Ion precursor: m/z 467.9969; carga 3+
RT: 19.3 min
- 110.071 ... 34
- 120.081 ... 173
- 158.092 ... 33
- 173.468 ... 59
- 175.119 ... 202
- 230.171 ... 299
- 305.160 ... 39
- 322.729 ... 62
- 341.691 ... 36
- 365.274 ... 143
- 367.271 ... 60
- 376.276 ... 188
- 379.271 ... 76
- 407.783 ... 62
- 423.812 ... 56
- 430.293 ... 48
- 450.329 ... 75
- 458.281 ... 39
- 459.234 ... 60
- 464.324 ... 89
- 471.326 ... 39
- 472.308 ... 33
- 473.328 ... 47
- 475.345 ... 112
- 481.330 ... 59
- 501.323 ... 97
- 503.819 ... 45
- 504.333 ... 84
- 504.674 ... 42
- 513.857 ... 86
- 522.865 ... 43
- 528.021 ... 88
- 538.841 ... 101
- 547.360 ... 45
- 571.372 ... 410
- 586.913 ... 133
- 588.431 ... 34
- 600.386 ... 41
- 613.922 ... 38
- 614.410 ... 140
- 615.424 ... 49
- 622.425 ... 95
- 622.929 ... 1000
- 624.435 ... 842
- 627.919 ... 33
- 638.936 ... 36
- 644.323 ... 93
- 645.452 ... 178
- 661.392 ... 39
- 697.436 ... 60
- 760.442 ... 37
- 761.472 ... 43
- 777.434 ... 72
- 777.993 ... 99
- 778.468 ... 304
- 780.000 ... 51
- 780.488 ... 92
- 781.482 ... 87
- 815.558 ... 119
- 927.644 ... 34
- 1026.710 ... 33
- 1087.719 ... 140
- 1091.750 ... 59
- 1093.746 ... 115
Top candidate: (tmt)-K(tmt)GIGLVK(tmt) [0.90]
Modifications: a TMT 6/10/11-plex tag on the N-terminus, a TMT 6/10/11-plex tag on K1 and a TMT 6/10/11-plex tag on K7
Chemical formula: C57[13C]12H123N12[15N]3O14
Explained intensity: 19%
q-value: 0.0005
Protein match: Phosphofructokinase domain-containing protein (CHLRE_12g553250v5, A8IYM0)
Location: 321-327
Residues whose order the peaks leave open: none
Ions assigned:
  230.17 whole tag
  376.28 y1
  645.45 y4
  815.56 y6
  475.35 y2
  464.32 b5++
  513.86 b6++
  379.27 b3++
  322.73 b2++
  407.78 b4++
  588.43 y3
  927.64 b5
  1026.71 b6

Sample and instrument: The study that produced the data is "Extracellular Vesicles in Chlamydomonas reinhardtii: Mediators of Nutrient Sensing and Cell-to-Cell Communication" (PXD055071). The sample analysed here came from Chlamydomonas reinhardtii. Experimental condition: material: extracellular vesicles from culture medium. Enzyme: trypsin. Setup: Orbitrap Fusion, HCD.